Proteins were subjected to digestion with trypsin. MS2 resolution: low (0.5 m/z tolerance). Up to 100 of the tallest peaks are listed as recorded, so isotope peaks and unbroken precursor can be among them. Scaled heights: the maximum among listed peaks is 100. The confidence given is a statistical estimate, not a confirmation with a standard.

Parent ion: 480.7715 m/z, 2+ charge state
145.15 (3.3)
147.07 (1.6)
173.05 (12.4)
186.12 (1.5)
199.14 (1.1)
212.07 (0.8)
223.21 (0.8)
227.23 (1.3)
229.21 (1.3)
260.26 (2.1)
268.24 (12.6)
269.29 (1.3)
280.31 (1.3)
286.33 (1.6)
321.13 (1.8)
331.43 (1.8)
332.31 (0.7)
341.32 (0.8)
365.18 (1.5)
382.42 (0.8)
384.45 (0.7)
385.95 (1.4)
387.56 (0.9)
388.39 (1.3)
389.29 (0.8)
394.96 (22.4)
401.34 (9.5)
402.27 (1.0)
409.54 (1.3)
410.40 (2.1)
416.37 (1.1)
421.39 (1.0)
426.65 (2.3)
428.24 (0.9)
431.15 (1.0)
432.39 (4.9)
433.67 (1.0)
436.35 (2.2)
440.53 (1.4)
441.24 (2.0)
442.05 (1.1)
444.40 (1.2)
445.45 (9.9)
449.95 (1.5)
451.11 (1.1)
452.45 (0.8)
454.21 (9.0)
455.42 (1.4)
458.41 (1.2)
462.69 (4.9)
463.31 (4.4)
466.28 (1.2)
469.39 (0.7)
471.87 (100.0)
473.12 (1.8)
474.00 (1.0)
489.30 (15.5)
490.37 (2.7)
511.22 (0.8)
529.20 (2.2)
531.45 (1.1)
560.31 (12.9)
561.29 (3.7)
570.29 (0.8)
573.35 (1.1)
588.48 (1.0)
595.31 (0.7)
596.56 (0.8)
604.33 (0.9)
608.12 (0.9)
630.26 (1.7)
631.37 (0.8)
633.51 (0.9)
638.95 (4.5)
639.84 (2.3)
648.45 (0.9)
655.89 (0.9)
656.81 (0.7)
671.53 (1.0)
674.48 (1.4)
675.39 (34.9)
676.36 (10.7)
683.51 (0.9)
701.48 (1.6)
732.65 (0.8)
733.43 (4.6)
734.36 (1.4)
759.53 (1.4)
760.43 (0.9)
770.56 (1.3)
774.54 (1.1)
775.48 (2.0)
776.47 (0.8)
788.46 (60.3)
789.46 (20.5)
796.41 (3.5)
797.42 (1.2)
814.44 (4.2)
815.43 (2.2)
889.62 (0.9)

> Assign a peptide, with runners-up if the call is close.
ATLDAGTALK, 99%

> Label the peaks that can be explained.
m/z 471.87: prec-H2O^2
m/z 788.46: y8
m/z 675.39: y7
m/z 394.96: y8^2
m/z 789.46: y8 13C
m/z 489.30: y5
m/z 560.31: y6
m/z 268.24: b3-H2O
m/z 173.05: b2
m/z 676.36: y7 13C
m/z 445.45: y9^2
m/z 401.34: b4
m/z 454.21: b5-H2O
m/z 432.39: y4
m/z 814.44: b9
m/z 561.29: y6 13C
m/z 796.41: b9-H2O
m/z 145.15: a2
m/z 490.37: y5 13C
m/z 529.20: b6
m/z 436.35: y9-H2O^2
m/z 815.43: b9 13C
m/z 260.26: y2
m/z 797.42: b9-H2O 13C
m/z 402.27: b4 13C

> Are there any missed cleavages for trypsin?
No.

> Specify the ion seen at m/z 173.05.
The peak at m/z 173.05 comes from b2, that is, the first 2 residues (AT), charge 1+.

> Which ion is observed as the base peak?
What appears at m/z 471.87 is prec-H2O^2, namely the whole peptide after loss of water.

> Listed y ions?
y2, y4, y5, y6, y7, y8 and y9.